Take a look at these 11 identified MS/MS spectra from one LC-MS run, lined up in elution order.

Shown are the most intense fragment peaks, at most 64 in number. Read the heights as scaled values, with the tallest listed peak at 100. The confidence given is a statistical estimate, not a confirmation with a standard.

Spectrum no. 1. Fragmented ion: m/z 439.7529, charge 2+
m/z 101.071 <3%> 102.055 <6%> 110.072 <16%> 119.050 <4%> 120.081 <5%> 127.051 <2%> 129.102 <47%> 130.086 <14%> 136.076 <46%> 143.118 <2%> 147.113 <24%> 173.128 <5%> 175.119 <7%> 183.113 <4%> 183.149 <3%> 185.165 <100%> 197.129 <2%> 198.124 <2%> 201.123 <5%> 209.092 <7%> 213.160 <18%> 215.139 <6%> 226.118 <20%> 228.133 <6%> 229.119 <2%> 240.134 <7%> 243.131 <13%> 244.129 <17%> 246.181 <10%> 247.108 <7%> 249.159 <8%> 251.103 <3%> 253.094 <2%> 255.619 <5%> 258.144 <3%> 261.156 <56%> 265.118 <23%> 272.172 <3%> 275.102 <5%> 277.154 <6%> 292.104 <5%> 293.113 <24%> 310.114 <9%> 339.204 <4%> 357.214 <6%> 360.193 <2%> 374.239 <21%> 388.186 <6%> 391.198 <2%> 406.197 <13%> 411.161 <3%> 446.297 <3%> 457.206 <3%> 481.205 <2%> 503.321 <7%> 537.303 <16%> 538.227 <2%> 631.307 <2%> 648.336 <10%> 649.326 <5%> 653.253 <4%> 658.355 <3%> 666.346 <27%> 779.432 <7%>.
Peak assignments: y1 147.11, y2 261.16, y3 374.24, y4 537.30, y5 666.35, y6 779.43, b2 213.16, y1-H2O 129.10, y1-NH3 130.09, y2-NH3 244.13, y3-NH3 357.21, y5-H2O 648.34, a2 185.17, LN internal 228.13, YL-CO internal 249.16, EY-CO internal 265.12, EY-H2O internal 275.10, YL internal 277.15, EY internal 293.11, IEY-H2O internal 388.19, YLN internal 391.20, IEY internal 406.20, imm(E) 102.06, imm(Y) 136.08
Best candidate: VIEYLNK - near certain, 99%
Elemental formula: C41H67N9O12
Precursor mass error: +0.4 ppm
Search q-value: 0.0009
Observed mass: 877.491 Da

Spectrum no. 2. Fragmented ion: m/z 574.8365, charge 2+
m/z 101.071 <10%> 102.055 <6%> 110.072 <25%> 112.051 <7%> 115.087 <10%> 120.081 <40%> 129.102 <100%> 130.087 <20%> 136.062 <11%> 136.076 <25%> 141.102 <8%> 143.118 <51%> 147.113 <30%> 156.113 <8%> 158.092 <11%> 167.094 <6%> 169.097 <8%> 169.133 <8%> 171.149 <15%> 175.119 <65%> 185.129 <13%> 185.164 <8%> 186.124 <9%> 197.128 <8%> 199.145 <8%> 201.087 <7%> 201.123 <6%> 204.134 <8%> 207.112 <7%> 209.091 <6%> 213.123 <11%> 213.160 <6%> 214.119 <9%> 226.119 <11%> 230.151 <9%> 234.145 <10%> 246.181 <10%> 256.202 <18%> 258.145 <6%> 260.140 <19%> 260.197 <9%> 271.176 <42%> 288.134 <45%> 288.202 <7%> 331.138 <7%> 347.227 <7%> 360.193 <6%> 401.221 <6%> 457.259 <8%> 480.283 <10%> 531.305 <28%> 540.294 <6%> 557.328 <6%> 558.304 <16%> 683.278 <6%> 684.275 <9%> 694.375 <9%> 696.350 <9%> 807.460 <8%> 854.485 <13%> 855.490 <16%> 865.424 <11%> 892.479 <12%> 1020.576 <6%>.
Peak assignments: y1 147.11, y2 246.18, y4 480.28, y6 694.38, y7 807.46, y9 1020.58, y1-H2O 129.10, y1-NH3 130.09, b2-NH3 226.12, imm(F) 120.08
Best candidate: KNVIVDSFVK - very likely, 90%
Elemental formula: C53H89N13O15
Precursor mass error: -1.4 ppm
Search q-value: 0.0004
Observed mass: 1147.658 Da

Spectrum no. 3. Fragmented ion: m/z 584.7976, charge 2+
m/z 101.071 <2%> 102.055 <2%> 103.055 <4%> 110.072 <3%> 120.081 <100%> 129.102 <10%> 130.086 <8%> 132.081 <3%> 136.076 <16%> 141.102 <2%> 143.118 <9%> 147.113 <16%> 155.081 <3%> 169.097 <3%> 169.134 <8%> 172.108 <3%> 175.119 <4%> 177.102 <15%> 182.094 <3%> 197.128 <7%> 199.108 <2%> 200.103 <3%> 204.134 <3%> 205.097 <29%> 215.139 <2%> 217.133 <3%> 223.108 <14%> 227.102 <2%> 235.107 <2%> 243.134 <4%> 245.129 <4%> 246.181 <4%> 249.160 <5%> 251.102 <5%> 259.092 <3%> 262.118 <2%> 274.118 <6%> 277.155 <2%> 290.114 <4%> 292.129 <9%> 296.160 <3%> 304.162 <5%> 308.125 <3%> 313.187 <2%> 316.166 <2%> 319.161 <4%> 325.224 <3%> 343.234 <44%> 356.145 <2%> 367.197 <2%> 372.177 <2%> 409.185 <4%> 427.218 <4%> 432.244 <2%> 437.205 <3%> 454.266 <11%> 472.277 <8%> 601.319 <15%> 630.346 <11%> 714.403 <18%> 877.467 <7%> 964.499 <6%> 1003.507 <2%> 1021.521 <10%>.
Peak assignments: y1 147.11, y2 246.18, y3 343.23, y4 472.28, y5 601.32, y6 714.40, y7 877.47, y8 964.50, y9 1021.52, b2 205.10, b3 292.13, y1-H2O 129.10, y1-NH3 130.09, y3-H2O 325.22, y4-H2O 454.27, y9-H2O 1003.51, b3-H2O 274.12, a2 177.10, PV-CO internal 169.13, PV internal 197.13, EP-CO internal 199.11, IE-CO internal 215.14, SY-CO internal 223.11, EP internal 227.10, IE internal 243.13, YI-CO internal 249.16, SY internal 251.10, EE internal 259.09, YI internal 277.16, GSY-H2O internal 290.11, GSY internal 308.13, EEP internal 356.15, IEE internal 372.18, imm(E) 102.06, imm(F) 120.08, imm(Y) 136.08
Best candidate: FGSYIEEPVK - near certain, 99%
Elemental formula: C55H81N11O17
Precursor mass error: -0.5 ppm
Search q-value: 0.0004
Observed mass: 1167.581 Da

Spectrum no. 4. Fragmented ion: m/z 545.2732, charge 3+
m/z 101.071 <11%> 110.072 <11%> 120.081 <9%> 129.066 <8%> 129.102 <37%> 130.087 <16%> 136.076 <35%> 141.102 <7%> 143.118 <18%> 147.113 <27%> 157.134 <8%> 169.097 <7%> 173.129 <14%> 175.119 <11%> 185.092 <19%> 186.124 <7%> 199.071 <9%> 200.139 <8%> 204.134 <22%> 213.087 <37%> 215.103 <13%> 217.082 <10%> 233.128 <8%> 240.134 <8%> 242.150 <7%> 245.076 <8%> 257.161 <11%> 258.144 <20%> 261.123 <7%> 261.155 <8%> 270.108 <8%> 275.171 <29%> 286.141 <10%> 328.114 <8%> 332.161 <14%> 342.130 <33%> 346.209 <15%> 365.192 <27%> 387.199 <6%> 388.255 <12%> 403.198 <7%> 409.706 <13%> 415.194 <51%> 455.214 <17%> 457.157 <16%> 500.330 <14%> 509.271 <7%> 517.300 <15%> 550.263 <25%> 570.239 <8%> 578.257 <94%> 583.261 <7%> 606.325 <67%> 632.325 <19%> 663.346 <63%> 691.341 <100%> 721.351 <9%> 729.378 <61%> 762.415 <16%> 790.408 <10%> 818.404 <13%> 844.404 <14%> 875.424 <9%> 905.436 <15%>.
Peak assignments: y1 147.11, y2 275.17, y3 388.26, y4 517.30, y5 632.33, y6 729.38, y6++ 365.19, y7 844.40, b3 415.19, b4 578.26, b5 691.34, b6 790.41, b7 905.44, y1-H2O 129.10, y1-NH3 130.09, y2-H2O 257.16, y2-NH3 258.14, a3 387.20, a4 550.26, a5 663.35, a6 762.42, DP-CO internal 185.09, DP internal 213.09, VD internal 215.10, DE-CO internal 217.08, LQ internal 242.15, DE internal 245.08, DPD internal 328.11, PDE internal 342.13, PDEL internal 455.21, DPDE internal 457.16, imm(Q) 101.07, imm(Y) 136.08
Best candidate: REEYLVDPDELQK - near certain, 99%
Elemental formula: C71H112N18O26
Precursor mass error: -1.1 ppm
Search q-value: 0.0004
Observed mass: 1632.798 Da

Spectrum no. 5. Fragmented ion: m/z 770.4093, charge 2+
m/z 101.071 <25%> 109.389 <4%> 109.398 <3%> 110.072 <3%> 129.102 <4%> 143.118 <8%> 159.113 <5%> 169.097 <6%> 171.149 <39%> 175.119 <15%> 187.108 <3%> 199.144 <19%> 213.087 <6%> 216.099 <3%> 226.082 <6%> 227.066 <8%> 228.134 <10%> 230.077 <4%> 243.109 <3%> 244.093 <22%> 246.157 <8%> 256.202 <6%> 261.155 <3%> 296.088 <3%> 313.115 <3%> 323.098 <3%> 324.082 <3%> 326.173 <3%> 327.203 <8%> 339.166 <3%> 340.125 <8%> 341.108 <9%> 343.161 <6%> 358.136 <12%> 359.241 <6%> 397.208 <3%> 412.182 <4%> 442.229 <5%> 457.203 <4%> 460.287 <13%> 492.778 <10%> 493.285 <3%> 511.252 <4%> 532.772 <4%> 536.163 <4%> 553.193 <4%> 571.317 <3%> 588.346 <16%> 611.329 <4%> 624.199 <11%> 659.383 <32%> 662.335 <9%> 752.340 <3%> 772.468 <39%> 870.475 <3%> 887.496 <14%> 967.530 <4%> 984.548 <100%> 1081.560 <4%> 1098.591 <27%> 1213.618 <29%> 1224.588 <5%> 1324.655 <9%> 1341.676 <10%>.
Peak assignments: y1 175.12, y2 246.16, y3 359.24, y4 460.29, y5 588.35, y6 659.38, y7 772.47, y8 887.50, y9 984.55, y9++ 492.78, y10 1098.59, y11 1213.62, y12 1341.68, b2 199.14, b3 327.20, b4 442.23, y5-NH3 571.32, y8-NH3 870.48, y9-NH3 967.53, y10-NH3 1081.56, y12-NH3 1324.66, y12-H2O++ 662.34, a2 171.15, PD internal 213.09, QD-CO internal 216.10, VQ internal 228.13, DN internal 230.08, QD internal 244.09, PDL internal 326.17, VQD internal 343.16, QDN internal 358.14, PDLA internal 397.21, VQDN internal 457.20, imm(Q) 101.07
Best candidate: VVQDNPDLAQTLAR - near certain, 99%
Elemental formula: C65H110N20O23
Precursor mass error: -0.8 ppm
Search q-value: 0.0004
Protein: Outer membrane protein TolC (EDE11_104128, A0ABY2CPX7)
Observed mass: 1538.804 Da

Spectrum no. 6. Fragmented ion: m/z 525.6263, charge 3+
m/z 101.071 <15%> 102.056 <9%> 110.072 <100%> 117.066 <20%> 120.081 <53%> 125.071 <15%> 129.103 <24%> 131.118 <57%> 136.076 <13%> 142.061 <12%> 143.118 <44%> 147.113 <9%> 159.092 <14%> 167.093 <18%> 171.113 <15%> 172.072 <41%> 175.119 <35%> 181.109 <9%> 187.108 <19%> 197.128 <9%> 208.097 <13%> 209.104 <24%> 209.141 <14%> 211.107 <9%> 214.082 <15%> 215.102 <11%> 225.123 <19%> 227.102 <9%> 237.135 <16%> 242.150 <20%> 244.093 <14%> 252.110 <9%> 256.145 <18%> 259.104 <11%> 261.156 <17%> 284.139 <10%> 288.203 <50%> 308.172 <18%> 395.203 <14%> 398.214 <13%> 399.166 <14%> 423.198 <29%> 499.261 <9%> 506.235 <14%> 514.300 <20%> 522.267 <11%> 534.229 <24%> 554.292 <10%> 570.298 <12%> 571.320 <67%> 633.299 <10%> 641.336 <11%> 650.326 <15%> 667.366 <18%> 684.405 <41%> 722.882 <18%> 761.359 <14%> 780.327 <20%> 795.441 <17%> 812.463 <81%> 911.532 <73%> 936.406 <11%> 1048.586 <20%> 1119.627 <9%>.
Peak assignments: y1 175.12, y2 288.20, y4 514.30, y5 571.32, y6 684.41, y7 812.46, y8 911.53, y9 1048.59, y10 1119.63, y12++ 667.37, b2 242.15, y5-NH3 554.29, y7-NH3 795.44, y13-NH3++ 722.88, b2-NH3 225.12, VA-CO internal 143.12, VA internal 171.11, AH-CO internal 181.11, DV-CO internal 187.11, AH internal 209.10, HV-CO internal 209.14, DV internal 215.10, PE internal 227.10, HV internal 237.14, QD internal 244.09, VAH internal 308.17, DVAH internal 423.20, imm(Q) 101.07, imm(E) 102.06, imm(H) 110.07
Best candidate: LQDVAHVQIGPELR - near certain, 99%
Elemental formula: C69H115N21O21
Precursor mass error: -0.4 ppm
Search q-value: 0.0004
Observed mass: 1573.857 Da

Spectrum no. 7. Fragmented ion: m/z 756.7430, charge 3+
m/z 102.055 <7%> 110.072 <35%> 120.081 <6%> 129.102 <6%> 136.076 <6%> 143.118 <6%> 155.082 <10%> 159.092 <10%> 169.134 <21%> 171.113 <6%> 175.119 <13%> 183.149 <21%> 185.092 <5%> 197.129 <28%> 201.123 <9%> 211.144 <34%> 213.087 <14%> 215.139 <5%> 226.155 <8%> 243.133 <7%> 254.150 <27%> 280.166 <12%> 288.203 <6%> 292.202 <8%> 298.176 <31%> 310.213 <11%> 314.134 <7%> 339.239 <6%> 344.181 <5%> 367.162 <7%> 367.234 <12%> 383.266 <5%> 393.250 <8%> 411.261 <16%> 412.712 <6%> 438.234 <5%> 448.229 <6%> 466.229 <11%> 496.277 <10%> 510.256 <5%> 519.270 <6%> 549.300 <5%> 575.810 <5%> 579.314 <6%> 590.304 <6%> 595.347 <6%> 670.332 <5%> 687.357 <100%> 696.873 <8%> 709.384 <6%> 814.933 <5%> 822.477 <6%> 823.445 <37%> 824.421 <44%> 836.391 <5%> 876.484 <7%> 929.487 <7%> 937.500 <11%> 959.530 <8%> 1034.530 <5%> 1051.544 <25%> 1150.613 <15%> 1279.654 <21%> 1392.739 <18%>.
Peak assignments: y1 175.12, y3 448.23, y4 519.27, y5 590.30, y6 687.36, y6++ 344.18, y7 824.42, y7++ 412.71, y8 937.50, y9 1051.54, y10 1150.61, y10++ 575.81, y11 1279.65, y12 1392.74, y12++ 696.87, y15++ 823.45, y17++ 929.49, b2 211.14, b3 310.21, b4 411.26, b9 876.48, y6-NH3 670.33, y15-NH3++ 814.93, b3-H2O 292.20, b4-H2O 393.25, a2 183.15, a4 383.27, PG internal 155.08, PV-CO internal 169.13, PD-CO internal 185.09, PV internal 197.13, VT internal 201.12, PD internal 213.09, IE-CO internal 215.14, IE internal 243.13, PGV internal 254.15, PVT-H2O internal 280.17, PVT internal 298.18, TPD internal 314.13, PDPG internal 367.16, PGVI internal 367.23, PDPGV internal 466.23, PGVIE internal 496.28, PVTPD internal 510.26, PDPGVI internal 579.31, PGVIEV internal 595.35, imm(E) 102.06, imm(H) 110.07, imm(W) 159.09
Best candidate: LPVTPDPGVIEVNIHPAASWR - near certain, 99%
Elemental formula: C104H162N28O29
Precursor mass error: +0.4 ppm
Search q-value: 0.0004
Observed mass: 2267.207 Da

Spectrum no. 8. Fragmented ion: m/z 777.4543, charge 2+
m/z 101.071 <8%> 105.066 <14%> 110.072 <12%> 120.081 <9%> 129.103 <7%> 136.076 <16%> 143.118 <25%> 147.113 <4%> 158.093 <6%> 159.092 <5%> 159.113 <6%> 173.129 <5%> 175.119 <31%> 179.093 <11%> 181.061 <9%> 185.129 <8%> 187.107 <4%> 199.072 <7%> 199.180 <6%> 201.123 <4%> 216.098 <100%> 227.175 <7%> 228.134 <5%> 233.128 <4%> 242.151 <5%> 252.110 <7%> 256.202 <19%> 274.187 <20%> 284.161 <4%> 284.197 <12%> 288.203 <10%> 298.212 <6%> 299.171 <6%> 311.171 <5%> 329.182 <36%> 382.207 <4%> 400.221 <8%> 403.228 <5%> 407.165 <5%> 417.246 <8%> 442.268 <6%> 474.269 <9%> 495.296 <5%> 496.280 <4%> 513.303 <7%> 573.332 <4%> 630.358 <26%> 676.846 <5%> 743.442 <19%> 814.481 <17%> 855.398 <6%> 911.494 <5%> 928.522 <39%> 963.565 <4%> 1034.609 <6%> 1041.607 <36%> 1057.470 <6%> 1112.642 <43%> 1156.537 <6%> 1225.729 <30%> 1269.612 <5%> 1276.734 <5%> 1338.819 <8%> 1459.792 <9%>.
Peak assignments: y1 175.12, y2 274.19, y3 403.23, y4 474.27, y5 573.33, y6 630.36, y7 743.44, y8 814.48, y9 928.52, y10 1041.61, y11 1112.64, y12 1225.73, y13 1338.82, b2 216.10, b3 329.18, b4 442.27, b5 513.30, y1-NH3 158.09, y9-NH3 911.49, b2-NH3 199.07, b3-H2O 311.17, b5-H2O 495.30, b5-NH3 496.28, b10-H2O 963.57, LA internal 185.13, IL-CO internal 199.18, IL internal 227.18, LN internal 228.13, QI internal 242.15, ILA internal 298.21, ALN internal 299.17, imm(Q) 101.07
Best candidate: SQILALNALGVAEVR - near certain, 99%
Elemental formula: C68H120N20O21
Precursor mass error: +0.2 ppm
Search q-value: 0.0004
Protein: Aspartate carbamoyltransferase (pyrB, A0A177ND04)
Observed mass: 1552.894 Da

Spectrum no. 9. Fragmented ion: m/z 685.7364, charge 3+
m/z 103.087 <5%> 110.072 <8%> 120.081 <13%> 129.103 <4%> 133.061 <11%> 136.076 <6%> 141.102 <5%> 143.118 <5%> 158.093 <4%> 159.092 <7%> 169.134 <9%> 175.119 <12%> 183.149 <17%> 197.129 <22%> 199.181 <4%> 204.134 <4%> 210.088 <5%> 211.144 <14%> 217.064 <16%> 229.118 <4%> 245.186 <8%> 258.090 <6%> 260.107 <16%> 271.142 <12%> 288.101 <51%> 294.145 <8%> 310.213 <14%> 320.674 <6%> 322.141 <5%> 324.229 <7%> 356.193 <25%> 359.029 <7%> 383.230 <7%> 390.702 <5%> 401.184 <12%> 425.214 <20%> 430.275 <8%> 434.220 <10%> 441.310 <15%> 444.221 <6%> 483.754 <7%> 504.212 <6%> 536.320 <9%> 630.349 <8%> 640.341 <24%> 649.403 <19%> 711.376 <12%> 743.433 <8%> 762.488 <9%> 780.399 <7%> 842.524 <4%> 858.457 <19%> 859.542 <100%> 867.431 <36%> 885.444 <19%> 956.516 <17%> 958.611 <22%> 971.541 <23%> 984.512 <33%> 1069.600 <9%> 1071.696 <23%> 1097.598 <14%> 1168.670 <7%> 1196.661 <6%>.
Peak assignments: y1 175.12, y4 536.32, y5 649.40, y6 762.49, y7 859.54, y7++ 430.28, y8 958.61, y9 1071.70, b4 444.22, b5++ 271.14, b6 640.34, b6++ 320.67, b7 711.38, b7++ 356.19, b9 885.44, b10 984.51, b11 1097.60, b12 1196.66, y1-NH3 158.09, b8-H2O 780.40, b8-H2O++ 390.70, b9-H2O 867.43, b9-H2O++ 434.22, b10-H2O++ 483.75, a10 956.52, a11 1069.60, a12 1168.67, PV-CO internal 169.13, PI-CO internal 183.15, PV internal 197.13, PI internal 211.14, IVP internal 310.21, PII internal 324.23, imm(F) 120.08
Best candidate: RGETPVASSVIVPIIFTLR - near certain, 99%
Elemental formula: C94H159N25O26
Precursor mass error: -0.7 ppm
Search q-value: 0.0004
Protein: Protein TonB (A1355_05330, A0A177NNB3)
Observed mass: 2054.187 Da

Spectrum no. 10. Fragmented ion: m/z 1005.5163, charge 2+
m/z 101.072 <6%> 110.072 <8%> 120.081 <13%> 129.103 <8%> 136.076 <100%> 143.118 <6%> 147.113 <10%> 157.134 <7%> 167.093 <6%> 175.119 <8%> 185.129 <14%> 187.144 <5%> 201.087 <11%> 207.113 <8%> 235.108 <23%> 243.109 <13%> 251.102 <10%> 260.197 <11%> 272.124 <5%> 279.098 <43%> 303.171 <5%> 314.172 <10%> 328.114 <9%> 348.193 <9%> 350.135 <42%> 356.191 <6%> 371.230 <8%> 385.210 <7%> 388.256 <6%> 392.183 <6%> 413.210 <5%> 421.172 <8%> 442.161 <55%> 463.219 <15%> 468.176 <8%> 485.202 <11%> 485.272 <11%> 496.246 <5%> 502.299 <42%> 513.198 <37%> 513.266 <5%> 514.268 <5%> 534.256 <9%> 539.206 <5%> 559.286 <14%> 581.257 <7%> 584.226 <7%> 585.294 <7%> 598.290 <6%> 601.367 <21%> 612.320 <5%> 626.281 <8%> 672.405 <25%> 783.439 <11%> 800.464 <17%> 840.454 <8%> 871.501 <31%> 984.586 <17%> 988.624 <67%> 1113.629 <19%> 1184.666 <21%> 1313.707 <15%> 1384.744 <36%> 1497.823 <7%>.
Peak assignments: y1 147.11, y2 260.20, y3 388.26, y4 502.30, y5 601.37, y6 672.41, y7 800.46, y8 871.50, y9 984.59, y10 1113.63, y11 1184.67, y12 1313.71, y13 1384.74, y14 1497.82, b2 279.10, b3 442.16, b4 513.20, b5 626.28, y1-H2O 129.10, y3-NH3 371.23, y4-NH3 485.27, y7-NH3 783.44, a2 251.10, a4 485.20, a5 598.29, AI-CO internal 157.13, AI internal 185.13, AE internal 201.09, YA-CO internal 207.11, YA internal 235.11, NQ internal 243.11, AEA internal 272.12, IAE internal 314.17, YAI internal 348.19, DYA internal 350.14, NQL internal 356.19, AIAE internal 385.21, DYAI internal 463.22, imm(Q) 101.07, imm(Y) 136.08
Best candidate: YDYAIAEAELAQAVNQLK - near certain, 99%
Elemental formula: C90H140N22O30
Precursor mass error: +3.7 ppm
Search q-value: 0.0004
Protein: ATP synthase epsilon chain (atpC, A0A177NK32)
Observed mass: 2009.018 Da

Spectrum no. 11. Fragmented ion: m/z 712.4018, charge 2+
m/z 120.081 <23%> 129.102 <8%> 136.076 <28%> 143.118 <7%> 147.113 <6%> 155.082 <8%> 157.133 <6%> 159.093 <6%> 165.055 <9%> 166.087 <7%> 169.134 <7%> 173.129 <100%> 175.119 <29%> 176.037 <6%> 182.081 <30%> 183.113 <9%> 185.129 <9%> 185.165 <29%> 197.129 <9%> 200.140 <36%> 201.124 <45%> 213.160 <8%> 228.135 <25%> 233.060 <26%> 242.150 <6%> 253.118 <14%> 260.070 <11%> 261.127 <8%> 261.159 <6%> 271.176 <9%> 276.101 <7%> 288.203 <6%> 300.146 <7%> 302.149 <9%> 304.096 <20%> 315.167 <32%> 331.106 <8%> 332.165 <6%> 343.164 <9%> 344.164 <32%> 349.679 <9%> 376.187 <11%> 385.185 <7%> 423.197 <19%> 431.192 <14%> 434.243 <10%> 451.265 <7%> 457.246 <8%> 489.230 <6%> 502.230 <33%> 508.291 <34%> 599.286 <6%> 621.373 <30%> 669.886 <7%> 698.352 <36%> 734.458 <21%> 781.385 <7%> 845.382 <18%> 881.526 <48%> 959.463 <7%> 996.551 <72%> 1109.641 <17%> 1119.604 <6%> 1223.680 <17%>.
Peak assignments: y1 175.12, y2 288.20, y3 451.27, y4 508.29, y5 621.37, y6 734.46, y7 881.53, y8 996.55, y9 1109.64, y10 1223.68, b2 201.12, b3 315.17, y2-NH3 271.18, y3-NH3 434.24, b2-H2O 183.11, a2 173.13, LN-CO internal 200.14, LN internal 228.14, FL internal 261.16, NID internal 343.16, IDF internal 376.19, imm(F) 120.08, imm(Y) 136.08
Best candidate: SLNIDFLLGYLR - near certain, 99%
Elemental formula: C67H106N16O18
Precursor mass error: +1.4 ppm
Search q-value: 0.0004
Observed mass: 1422.789 Da

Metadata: The sample is from Methylomonas sp. Conditions of this sample: strain: DH-1; material: cells; medium: nitrate mineral salts medium with 20% methane. Proteolytic enzyme: trypsin. Data were collected with HCD fragmentation on Q Exactive Plus.